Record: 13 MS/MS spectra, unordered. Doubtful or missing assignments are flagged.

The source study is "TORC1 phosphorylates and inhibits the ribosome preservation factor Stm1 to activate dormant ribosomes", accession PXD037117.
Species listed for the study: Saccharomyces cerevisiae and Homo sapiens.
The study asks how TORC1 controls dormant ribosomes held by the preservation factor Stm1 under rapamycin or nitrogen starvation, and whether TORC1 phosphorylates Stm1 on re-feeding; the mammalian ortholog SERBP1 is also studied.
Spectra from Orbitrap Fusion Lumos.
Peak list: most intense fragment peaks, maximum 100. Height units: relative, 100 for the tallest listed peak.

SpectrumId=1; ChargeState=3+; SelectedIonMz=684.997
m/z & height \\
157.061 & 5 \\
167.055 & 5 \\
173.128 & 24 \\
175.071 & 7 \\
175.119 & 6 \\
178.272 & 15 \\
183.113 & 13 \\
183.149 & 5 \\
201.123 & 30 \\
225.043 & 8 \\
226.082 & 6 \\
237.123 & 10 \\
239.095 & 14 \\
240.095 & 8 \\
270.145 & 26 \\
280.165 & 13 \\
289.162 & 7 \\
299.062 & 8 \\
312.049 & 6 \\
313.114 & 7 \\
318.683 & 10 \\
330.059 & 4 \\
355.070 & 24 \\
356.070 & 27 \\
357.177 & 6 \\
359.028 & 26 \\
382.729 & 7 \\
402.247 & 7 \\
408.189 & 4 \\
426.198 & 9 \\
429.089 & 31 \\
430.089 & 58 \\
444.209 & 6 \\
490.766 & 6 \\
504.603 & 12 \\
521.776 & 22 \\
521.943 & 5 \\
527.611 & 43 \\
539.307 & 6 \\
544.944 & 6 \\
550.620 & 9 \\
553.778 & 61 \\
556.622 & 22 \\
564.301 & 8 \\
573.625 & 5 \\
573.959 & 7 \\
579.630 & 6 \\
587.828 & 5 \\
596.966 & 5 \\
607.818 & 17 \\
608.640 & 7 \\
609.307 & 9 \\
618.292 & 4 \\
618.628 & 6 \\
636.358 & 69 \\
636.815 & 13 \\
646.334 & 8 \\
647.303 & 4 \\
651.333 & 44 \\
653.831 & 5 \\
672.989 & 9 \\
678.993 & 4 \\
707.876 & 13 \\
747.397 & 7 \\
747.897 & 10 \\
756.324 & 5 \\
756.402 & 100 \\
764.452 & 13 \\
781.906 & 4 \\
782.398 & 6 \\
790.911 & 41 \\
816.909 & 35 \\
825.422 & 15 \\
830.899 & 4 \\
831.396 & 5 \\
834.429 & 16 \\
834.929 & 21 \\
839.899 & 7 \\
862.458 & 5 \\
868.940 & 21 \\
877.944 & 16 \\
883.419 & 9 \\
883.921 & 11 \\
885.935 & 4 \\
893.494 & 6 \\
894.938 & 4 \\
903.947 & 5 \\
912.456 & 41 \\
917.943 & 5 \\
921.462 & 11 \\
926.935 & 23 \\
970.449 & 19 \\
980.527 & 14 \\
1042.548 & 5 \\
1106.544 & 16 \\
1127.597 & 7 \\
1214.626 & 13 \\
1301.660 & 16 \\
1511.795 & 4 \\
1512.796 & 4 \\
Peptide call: LSSSS(ph)PLSSFSEKPHLNR (very strong, 99%)
Matched peaks: SS-H2O internal 157.06; a2 173.13; SS internal 175.07; y1 175.12; b2-H2O 183.11; b2 201.12; b3-H2O 270.15; y2 289.16; y5++ 318.68; b4-H2O 357.18; y6++ 382.73; y3 402.25; b5-H3PO4 444.21; y8++ 490.77; y4 539.31; y9++ 564.30; y10++ 607.82; y16+++ 618.29; y16+++ isotope 618.63; y5 636.36; y17+++ 647.30; y11++ 651.33; precursor-H2O+++ 678.99; y12++ 707.88; y13++ 756.40; y6 764.45; y14-H3PO4++ 790.91; y14-H2O++ 830.90; y14-NH3++ 831.40; y15-H3PO4++ 834.43; y15-H3PO4++ isotope 834.93; y14++ 839.90; y16-H3PO4++ 877.94; y15++ 883.42; y15++ isotope 883.92; y7 893.49; y17-H3PO4++ 921.46; y16++ 926.94; y17++ 970.45; y8 980.53; y9 1127.60; y10 1214.63; y11 1301.66; y13 1511.80; y13 isotope 1512.80

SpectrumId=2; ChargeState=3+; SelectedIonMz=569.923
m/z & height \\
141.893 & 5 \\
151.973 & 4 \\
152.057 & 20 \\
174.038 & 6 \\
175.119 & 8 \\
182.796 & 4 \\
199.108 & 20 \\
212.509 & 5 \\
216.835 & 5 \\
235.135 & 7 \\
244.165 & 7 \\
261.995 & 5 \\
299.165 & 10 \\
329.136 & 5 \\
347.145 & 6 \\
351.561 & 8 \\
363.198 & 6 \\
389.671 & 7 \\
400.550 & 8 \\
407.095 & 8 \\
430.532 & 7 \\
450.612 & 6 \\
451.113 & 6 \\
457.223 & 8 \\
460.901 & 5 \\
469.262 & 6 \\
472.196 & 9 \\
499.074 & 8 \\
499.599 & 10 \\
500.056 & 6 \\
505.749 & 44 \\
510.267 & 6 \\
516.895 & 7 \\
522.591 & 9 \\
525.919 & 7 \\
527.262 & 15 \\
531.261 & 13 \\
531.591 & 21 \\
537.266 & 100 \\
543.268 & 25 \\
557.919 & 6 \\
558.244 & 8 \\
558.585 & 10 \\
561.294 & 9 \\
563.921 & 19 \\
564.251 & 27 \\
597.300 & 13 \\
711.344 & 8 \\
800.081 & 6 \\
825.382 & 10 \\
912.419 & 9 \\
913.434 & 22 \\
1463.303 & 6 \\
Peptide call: RRSS(ph)QTSNNSFTSR (weak, 60%) / RRS(ph)SQTSNNSFTSR (very weak, 30%)
Matched peaks (top candidate): y1 175.12; b4-H3PO4++ 235.14; y3 363.20; b6-H2O++ 389.67; b4-H3PO4 469.26; y4 510.27; precursor-H3PO4+++ 537.27; precursor-H2O+++ 563.92; precursor-NH3+++ 564.25; y5 597.30; y6 711.34; y7 825.38; y8 912.42

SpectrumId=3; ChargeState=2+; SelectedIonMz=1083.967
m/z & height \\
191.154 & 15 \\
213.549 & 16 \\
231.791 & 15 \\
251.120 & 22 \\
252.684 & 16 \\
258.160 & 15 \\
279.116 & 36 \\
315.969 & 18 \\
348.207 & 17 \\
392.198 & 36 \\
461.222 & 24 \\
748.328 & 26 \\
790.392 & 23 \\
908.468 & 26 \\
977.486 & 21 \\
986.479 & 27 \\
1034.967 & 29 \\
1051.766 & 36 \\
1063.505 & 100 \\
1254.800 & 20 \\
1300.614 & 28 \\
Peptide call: not identified

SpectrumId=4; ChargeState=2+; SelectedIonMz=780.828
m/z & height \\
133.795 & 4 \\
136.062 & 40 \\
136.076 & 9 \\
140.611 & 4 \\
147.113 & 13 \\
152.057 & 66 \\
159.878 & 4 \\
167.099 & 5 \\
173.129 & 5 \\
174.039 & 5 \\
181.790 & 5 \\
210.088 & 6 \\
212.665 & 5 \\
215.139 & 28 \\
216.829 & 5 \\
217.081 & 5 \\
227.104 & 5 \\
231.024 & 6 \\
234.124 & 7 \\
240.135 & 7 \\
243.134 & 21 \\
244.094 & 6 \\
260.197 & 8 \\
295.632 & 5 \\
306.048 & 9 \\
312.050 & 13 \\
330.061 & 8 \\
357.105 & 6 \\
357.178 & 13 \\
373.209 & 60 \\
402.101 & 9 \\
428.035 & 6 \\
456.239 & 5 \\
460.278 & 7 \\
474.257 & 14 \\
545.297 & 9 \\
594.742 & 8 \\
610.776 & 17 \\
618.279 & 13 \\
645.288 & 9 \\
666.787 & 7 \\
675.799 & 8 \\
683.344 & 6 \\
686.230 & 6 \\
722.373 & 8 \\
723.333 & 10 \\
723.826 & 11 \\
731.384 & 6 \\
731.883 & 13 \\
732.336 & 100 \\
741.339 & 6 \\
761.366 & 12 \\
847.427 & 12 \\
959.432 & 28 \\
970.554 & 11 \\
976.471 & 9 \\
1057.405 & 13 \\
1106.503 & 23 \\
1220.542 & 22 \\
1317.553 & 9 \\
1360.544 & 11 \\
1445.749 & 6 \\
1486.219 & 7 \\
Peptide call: LENFS(ph)ESEATPEK (strong, 85%) / LENFSES(ph)EATPEK (very weak, 10%)
Matched peaks (top candidate): y1 147.11; a2 215.14; b2 243.13; b3 357.18; y3 373.21; y4-H2O 456.24; y4 474.26; y5 545.30; y11-H3PO4++ 610.78; y7 761.37; y9-H3PO4 959.43; y9 1057.41; y10-H3PO4 1106.50; y11-H3PO4 1220.54

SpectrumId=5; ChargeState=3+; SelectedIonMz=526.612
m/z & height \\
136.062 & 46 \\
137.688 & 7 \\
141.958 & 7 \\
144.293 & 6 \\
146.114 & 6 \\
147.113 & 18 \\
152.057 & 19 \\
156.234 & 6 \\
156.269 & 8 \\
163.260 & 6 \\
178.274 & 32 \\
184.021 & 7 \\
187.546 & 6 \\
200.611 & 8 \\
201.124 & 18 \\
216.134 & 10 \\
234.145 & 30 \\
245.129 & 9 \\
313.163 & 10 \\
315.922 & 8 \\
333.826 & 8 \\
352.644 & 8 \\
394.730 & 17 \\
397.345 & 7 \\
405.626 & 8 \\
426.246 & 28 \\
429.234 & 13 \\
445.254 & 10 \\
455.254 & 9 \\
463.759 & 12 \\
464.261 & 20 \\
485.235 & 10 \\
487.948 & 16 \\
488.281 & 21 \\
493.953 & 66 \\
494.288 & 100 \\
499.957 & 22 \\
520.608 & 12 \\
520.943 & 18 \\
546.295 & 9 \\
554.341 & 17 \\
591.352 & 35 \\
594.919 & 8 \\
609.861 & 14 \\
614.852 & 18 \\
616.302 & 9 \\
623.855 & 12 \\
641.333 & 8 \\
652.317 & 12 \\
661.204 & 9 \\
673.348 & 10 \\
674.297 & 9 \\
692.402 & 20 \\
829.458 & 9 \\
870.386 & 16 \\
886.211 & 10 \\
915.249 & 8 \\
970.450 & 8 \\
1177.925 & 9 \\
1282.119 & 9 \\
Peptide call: RSS(ph)IKPHTPFISK (weak, 55%) / RS(ph)SIKPHTPFISK (weak, 45%)
Matched peaks (top candidate): y1 147.11; IS internal 201.12; y2-H2O 216.13; y2 234.15; PF internal 245.13; b3-H3PO4 313.16; b7-H3PO4++ 394.73; b4-H3PO4 426.25; b8-H3PO4++ 445.25; y8++ 463.76; KPHT internal 464.26; b8-H2O++ 485.24; precursor-H3PO4+++ 493.95; precursor-H3PO4+++ isotope 494.29; precursor-H2O+++ 520.61; precursor-H2O+++ isotope 520.94; b5-H3PO4 554.34; y5 591.35; b10++ 616.30; b11-H3PO4++ 623.86; b5 652.32; y6 692.40; y7 829.46; b8-NH3 970.45

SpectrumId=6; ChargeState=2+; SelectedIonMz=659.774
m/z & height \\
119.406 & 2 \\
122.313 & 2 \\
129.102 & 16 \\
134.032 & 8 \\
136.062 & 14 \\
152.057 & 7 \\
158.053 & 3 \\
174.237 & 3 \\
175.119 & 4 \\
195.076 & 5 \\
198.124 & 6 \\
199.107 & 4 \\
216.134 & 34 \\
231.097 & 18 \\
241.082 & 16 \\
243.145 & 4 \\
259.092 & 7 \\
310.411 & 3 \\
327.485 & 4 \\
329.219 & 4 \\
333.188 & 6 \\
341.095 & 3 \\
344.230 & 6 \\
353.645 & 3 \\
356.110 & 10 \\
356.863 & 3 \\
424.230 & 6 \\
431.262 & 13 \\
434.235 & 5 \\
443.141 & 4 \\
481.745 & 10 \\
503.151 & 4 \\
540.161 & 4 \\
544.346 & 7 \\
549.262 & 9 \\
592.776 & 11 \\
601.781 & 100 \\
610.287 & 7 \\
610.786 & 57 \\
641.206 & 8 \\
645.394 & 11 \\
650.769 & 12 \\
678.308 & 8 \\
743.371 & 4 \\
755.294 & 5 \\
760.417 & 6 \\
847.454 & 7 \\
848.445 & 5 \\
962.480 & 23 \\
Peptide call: EEDSDTLSKS(ph)K (very strong, 98%)
Matched peaks: y1-H2O 129.10; y2-H3PO4 216.13; a2 231.10; b2-H2O 241.08; b2 259.09; LSK internal 329.22; y3-H3PO4 344.23; b3-H2O 356.11; y8-H3PO4++ 424.23; y4-H3PO4 431.26; b4-H2O 443.14; y9-H3PO4++ 481.75; y5-H3PO4 544.35; precursor-H3PO4++ 610.79; y6-H3PO4 645.39; precursor-H2O++ 650.77; y6 743.37; y7-H3PO4 760.42; y8-H3PO4 847.45; y8-H3PO4 isotope 848.45; y9-H3PO4 962.48

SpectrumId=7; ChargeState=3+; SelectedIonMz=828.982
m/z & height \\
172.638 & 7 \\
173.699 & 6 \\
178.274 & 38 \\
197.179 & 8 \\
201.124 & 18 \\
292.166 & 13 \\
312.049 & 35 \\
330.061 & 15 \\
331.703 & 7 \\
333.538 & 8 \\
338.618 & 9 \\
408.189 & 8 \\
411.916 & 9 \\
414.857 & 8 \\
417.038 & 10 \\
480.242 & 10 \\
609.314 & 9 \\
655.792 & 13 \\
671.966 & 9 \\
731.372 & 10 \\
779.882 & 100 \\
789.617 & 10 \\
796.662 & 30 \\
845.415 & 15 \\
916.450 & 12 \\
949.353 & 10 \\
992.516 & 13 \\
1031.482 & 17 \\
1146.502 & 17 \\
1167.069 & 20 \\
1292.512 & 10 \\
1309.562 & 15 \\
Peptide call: no confident match

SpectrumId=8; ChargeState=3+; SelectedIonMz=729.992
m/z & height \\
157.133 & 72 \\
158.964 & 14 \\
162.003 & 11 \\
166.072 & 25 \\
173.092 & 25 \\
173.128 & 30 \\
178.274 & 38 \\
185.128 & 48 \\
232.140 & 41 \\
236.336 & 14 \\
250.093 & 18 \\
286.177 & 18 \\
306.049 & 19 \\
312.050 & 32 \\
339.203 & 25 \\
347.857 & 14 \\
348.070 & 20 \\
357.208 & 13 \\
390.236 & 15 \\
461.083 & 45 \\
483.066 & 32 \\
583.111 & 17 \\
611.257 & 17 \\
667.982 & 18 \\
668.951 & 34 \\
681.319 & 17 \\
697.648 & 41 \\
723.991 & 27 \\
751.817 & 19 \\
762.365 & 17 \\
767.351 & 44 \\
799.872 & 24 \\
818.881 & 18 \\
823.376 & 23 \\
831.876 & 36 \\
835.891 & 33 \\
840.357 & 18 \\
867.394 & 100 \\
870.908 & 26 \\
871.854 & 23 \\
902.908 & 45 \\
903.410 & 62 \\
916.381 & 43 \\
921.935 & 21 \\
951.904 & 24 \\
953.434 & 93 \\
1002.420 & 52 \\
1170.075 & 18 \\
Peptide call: unassigned

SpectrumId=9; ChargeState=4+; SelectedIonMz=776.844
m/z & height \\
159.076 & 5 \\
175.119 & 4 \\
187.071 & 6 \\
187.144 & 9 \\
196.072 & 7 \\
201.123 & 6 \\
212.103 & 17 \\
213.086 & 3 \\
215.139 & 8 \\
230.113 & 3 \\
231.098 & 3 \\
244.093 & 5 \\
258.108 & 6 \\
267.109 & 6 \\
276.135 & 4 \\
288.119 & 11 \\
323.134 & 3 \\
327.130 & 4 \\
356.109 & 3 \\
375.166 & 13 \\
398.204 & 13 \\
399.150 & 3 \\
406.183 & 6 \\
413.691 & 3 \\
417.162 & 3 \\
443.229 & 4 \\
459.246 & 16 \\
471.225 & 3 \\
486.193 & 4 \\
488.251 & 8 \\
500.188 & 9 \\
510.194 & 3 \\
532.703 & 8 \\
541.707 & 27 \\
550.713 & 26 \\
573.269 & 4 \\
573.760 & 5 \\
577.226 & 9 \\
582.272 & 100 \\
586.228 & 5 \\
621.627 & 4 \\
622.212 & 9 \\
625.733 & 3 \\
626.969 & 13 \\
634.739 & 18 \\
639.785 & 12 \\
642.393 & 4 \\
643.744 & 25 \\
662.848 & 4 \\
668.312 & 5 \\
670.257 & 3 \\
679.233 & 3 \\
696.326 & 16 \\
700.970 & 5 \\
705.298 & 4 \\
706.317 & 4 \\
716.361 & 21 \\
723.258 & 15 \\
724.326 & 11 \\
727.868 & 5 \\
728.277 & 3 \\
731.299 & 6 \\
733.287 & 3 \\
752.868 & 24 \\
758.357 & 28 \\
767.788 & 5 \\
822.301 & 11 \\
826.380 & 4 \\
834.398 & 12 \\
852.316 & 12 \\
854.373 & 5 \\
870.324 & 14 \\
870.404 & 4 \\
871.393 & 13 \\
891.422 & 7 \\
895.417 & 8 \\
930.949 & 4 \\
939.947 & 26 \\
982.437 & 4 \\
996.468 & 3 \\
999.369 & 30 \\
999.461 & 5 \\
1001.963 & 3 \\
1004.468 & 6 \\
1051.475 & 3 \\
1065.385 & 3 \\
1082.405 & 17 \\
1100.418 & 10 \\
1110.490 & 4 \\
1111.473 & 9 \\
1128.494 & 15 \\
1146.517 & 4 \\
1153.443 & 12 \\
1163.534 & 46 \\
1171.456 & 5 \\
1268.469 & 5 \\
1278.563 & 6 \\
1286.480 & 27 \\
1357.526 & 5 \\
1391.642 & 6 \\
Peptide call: TLS(ph)NPNDFQEPNYLLDPGNHPSDHFR (strong, 95%)
Matched peaks: y1 175.12; a2 187.14; NP internal 212.10; DP internal 213.09; b2 215.14; QE-CO internal 230.11; QE internal 258.11; FQ internal 276.14; PND internal 327.13; PNY internal 375.17; b4-H3PO4 398.20; PGNH internal 406.18; y3 459.25; PNYL internal 488.25; y10-H2O++ 573.27; y10-NH3++ 573.76; y10++ 582.27; y16+++ 626.97; y11++ 639.79; y12++ 696.33; PNYLLD internal 716.36; b7-H3PO4 724.33; PNDFQE internal 731.30; y13++ 752.87; y6 758.36; b7 822.30; y14++ 834.40; y22+++ 870.40; b8-H3PO4 871.39; y15++ 891.42; y7 895.42; y16-H2O++ 930.95; y16++ 939.95; b9-H3PO4 999.46; y17++ 1004.47; b10-H3PO4 1128.49; y10-NH3 1146.52; y10 1163.53; y11 1278.56; y12 1391.64

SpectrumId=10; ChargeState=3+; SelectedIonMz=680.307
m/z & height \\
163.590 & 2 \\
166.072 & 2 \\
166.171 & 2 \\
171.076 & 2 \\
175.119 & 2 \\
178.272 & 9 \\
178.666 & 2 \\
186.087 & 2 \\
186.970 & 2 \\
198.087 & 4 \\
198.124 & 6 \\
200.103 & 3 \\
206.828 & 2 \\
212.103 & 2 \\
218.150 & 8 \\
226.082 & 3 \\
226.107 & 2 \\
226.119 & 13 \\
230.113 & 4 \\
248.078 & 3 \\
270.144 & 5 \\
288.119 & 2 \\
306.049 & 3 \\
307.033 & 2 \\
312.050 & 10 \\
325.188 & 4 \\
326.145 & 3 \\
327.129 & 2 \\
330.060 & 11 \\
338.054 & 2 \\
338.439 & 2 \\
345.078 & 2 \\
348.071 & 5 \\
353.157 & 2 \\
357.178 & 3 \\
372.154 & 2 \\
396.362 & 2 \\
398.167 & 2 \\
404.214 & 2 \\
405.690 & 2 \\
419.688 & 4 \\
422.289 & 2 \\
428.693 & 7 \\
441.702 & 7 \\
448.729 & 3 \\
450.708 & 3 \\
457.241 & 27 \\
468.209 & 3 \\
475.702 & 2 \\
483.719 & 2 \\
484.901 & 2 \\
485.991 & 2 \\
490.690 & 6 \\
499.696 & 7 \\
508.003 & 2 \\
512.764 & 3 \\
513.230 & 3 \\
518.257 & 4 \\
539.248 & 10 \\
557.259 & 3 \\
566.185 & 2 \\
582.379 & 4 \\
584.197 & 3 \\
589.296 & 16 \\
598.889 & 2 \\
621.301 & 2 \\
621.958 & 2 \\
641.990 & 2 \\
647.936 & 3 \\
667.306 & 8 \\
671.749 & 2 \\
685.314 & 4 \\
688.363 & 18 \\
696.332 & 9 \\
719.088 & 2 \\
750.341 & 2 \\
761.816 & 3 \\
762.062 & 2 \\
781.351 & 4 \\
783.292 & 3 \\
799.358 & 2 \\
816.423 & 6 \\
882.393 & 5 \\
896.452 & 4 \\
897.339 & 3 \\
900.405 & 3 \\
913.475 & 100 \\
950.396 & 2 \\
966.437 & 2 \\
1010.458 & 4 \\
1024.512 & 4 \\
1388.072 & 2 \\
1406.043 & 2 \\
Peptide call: TS(ph)VSEAQNTQPQVANADAK (weak, 55%) / T(ph)SVSEAQNTQPQVANADAK (very weak, 30%) / TSVS(ph)EAQNTQPQVANADAK (very weak, 10%)
Matched peaks (top candidate): b2-H3PO4 171.08; AN internal 186.09; QP-CO internal 198.12; AQ internal 200.10; TQ-H2O internal 212.10; y2 218.15; QP internal 226.12; TQ internal 230.11; b3-H3PO4 270.14; SEA internal 288.12; PQV internal 325.19; b4-H3PO4 357.18; ANAD internal 372.15; y4 404.21; y9-NH3++ 448.73; y9++ 457.24; y5 518.26; b6-H3PO4 557.26; b5-H2O 566.19; b5 584.20; y6 589.30; b7-H3PO4 685.31; y7 688.36; b7 783.29; b8-H3PO4 799.36; y8 816.42; y9-NH3 896.45; b8 897.34; b9-H3PO4 900.41; y9 913.48; y10-NH3 1024.51

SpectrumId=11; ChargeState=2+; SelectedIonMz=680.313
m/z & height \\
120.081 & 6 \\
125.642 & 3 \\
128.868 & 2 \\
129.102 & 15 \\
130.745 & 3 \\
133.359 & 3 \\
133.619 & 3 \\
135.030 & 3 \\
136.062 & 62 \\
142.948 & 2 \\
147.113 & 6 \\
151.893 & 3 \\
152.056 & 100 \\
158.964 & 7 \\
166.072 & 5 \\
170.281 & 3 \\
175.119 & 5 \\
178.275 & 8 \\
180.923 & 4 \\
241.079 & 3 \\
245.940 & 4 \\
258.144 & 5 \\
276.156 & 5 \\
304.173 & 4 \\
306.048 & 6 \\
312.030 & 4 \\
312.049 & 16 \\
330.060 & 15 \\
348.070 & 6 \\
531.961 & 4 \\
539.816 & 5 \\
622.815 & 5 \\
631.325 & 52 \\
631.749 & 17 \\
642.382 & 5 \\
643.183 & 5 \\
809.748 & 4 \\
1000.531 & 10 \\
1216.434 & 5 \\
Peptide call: unknown

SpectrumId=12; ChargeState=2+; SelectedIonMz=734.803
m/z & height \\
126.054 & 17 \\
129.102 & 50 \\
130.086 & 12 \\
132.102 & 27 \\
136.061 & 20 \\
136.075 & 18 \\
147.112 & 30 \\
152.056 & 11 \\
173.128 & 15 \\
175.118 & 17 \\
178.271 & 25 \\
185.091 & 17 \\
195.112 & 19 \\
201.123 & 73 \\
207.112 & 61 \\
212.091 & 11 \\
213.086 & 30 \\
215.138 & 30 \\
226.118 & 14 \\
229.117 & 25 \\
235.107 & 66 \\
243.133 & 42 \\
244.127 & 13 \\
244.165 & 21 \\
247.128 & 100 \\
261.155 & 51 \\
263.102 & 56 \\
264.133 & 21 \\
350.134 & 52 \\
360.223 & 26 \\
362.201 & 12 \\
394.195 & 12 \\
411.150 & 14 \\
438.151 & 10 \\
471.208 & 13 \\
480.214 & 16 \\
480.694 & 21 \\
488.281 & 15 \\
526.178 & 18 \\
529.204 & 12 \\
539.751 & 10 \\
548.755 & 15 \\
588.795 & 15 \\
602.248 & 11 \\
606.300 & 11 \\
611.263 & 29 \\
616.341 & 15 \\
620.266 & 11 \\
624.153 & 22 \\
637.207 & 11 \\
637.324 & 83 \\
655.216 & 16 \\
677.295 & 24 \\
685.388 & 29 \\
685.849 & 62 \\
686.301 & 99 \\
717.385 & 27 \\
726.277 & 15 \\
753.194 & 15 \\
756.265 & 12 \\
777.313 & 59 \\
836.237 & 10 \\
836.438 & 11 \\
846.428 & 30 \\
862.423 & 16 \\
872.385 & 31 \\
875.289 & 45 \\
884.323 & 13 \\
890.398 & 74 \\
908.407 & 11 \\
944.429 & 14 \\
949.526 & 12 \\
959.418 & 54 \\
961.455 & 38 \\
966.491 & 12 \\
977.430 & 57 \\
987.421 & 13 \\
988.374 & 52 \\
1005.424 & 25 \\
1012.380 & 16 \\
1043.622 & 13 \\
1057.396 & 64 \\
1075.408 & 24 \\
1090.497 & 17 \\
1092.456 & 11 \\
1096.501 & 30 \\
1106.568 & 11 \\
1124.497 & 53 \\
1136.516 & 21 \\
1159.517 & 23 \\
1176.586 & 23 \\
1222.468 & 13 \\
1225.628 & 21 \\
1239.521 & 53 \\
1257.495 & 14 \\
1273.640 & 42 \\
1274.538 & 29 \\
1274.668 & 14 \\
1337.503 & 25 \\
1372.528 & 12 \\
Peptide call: FSSS(ph)RDDISFDI (weak, 50%) / FSS(ph)SRDDISFDI (weak, 45%)
Matched peaks (top candidate): y1 132.10; a2 207.11; y2-H2O 229.12; b2 235.11; y2 247.13; SFD internal 350.13; y3 394.20; b7++ 438.15; b9-H2O++ 529.20; b11-H3PO4++ 620.27; b7-H3PO4 777.31; b7 875.29; b8-H3PO4 890.40; b9-H3PO4 977.43; b8 988.37; b9-H2O 1057.40; b9 1075.41; b10-H3PO4 1124.50; y10-H3PO4 1136.52; b10 1222.47; b11-H3PO4 1239.52; b11 1337.50

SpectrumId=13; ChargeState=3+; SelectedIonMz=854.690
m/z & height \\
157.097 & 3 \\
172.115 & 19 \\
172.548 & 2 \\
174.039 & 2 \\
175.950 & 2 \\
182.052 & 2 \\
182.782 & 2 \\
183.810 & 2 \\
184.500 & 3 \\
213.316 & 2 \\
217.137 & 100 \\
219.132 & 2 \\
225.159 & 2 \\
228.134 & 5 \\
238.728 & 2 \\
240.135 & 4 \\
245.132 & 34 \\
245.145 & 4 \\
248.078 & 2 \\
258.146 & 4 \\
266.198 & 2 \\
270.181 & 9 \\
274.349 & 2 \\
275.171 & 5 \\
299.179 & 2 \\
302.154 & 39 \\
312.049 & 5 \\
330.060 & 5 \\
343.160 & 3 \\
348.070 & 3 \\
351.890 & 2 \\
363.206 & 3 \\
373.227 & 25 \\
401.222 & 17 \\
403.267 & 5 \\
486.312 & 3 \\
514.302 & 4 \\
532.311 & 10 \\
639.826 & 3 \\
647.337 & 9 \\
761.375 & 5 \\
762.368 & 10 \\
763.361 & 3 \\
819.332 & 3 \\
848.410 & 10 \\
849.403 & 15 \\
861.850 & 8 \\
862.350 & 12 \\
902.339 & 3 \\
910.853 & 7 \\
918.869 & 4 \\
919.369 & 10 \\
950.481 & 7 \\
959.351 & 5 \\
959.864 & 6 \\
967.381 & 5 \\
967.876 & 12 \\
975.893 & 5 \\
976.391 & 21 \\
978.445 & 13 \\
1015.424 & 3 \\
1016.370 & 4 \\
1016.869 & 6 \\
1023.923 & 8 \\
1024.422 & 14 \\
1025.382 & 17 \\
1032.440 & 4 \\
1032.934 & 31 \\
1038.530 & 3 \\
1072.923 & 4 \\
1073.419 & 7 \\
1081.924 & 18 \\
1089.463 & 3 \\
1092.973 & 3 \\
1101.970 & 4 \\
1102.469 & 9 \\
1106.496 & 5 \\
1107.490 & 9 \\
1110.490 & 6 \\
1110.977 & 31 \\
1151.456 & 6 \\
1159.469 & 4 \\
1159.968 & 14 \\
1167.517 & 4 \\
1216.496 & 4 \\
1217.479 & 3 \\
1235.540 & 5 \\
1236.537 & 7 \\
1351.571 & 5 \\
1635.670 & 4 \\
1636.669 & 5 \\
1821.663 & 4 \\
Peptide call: MIGVLNNS(ph)SESDEEESNDEKQK (weak, 40%) / MIGVLNNSS(ph)ESDEEESNDEKQK (very weak, 35%) / MIGVLNNSSES(ph)DEEESNDEKQK (very weak, 20%)
Matched peaks (top candidate): GV internal 157.10; a2 217.14; LN internal 228.13; b2 245.13; y2-NH3 258.15; IGV internal 270.18; y2 275.17; b3 302.15; a4 373.23; b4 401.22; y3 403.27; a5 486.31; b5 514.30; y4 532.31; y5 647.34; y6 761.38; y7 848.41; y15-H3PO4++ 861.85; y15-H3PO4++ isotope 862.35; y16-H3PO4++ 918.87; y16-NH3++ 959.35; y16-NH3++ isotope 959.86; y17-H3PO4++ 975.89; y17-NH3++ 1016.37; y17-NH3++ isotope 1016.87; y18-H3PO4++ 1032.44; y18-NH3++ 1072.92; y18-NH3++ isotope 1073.42; y9-NH3 1089.46; y9 1106.50; y20-H3PO4++ 1110.49; y20++ 1159.47; y10 1235.54; y10 isotope 1236.54; y14-H2O 1635.67; y14-H2O isotope 1636.67